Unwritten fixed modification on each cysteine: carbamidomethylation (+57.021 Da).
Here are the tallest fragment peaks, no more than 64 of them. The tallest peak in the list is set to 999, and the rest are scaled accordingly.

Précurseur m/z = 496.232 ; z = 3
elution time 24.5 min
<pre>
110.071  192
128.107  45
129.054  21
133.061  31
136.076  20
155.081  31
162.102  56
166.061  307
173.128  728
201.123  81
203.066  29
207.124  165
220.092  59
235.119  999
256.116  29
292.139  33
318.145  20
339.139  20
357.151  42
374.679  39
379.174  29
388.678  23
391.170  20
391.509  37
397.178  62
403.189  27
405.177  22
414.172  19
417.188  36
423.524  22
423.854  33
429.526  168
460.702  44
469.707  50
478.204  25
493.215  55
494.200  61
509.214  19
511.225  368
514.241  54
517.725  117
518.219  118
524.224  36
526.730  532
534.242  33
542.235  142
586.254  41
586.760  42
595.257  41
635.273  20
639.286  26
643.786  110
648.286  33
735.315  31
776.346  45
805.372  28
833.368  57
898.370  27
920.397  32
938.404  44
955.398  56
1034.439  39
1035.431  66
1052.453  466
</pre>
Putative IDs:
- SIPHPGYSHPGHSN - 0.99
Formula: C65H91N21O20
Matched intensity: 82%
Bonds covered: 12 of 13
Source protein: Kallikrein-5 (KLK5, Q9Y337)
Protein's organism: Homo sapiens
Observed mass: 1485.674 Da
Order not fixed by the main ion series: S1-I2
Assigned peaks:
133.061 → y1
220.092 → y2
357.151 → y3
414.172 → y4
511.225 → y5
256.116 → y5++
648.286 → y6
735.315 → y7
898.370 → y8
955.398 → y9
478.204 → y9++
1052.453 → y10
526.730 → y10++
595.257 → y11++
397.178 → y11+++
643.786 → y12++
429.526 → y12+++
201.123 → b2
203.066 → y2-NH3
339.139 → y3-H2O
493.215 → y5-H2O
494.200 → y5-NH3
1034.439 → y10-H2O
1035.431 → y10-NH3
517.725 → y10-H2O++
518.219 → y10-NH3++
586.254 → y11-H2O++
635.273 → y12-NH3++
173.128 → a2
155.081 → internal PG
207.124 → internal PH-CO
235.119 → internal PH
292.139 → internal HPG
318.145 → internal PGY
379.174 → internal SHPG
405.177 → internal PGYS
542.235 → internal PGYSH
639.286 → internal PHPGYS
110.071 → immonium H
136.076 → immonium Y
586.760 → y11-H2O++ iso1

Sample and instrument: Sample species: Homo sapiens. Fragmentation was done with HCD.